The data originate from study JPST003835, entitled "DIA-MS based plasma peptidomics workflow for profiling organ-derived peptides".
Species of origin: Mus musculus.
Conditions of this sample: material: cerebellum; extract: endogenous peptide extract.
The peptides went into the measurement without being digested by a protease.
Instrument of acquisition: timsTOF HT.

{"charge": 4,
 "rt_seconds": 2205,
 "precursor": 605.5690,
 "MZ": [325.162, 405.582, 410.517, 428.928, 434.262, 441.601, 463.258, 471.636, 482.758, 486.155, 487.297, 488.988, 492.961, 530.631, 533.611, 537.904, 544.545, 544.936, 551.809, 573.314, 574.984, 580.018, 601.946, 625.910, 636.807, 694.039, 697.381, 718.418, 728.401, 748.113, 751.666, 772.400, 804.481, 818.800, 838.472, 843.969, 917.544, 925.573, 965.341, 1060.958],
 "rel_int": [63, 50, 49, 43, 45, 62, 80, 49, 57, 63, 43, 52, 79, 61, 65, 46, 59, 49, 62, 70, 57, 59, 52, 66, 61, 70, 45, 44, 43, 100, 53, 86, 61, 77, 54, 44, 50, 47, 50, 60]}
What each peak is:
  463.26 y8++
  728.40 y14++
Interpretation: [+42.0106]-SVIDHVRDM[+15.9949]AAAGLHSNVRLLS, probability 60%
Neutral mass: 2418.247 Da